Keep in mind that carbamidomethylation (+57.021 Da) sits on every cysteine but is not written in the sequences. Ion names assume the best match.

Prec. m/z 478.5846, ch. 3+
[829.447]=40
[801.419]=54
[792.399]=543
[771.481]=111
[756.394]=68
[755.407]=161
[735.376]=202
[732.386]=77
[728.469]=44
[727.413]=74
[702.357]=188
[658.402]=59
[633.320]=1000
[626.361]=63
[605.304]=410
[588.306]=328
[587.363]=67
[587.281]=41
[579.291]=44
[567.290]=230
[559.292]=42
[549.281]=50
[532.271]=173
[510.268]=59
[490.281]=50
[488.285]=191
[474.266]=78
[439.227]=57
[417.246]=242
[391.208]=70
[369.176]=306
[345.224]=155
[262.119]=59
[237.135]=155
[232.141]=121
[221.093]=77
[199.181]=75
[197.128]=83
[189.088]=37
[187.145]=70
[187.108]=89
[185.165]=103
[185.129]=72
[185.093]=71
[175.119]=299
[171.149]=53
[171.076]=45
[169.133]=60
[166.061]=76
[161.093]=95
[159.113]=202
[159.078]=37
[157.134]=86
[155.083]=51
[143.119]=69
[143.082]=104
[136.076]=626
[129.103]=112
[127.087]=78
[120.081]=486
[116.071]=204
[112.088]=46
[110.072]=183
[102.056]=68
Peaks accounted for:
- E immonium, 102.056
- H immonium, 110.072
- R-NH3 immonium, 112.088
- y1, 175.119
- b2, 237.135
- internal-PGVD, 369.176
- b4, 391.208
- y3, 417.246
- b5, 490.281
- y4, 532.271
- b6, 605.304
- y5, 633.320
- b7, 702.357
- y6, 732.386
- b8, 801.419
- y7, 829.447
Ranking:
#1 VHPGVDPVTDLER - 99%
Molecular formula: C62H100N18O21
Error: +0.6 ppm
Explained intensity: 36%
Bonds covered: 9 of 12
Precursor neutral mass: 1432.732 Da

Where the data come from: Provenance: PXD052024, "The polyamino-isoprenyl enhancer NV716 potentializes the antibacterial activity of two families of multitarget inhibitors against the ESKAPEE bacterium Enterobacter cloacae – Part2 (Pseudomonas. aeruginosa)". Sample: Pseudomonas aeruginosa BWHPSA046. Digestion enzyme: trypsin. The peptides were measured on Q Exactive Plus. Fragment m/z values are singly charged equivalents where a charge could be assigned, and as recorded otherwise.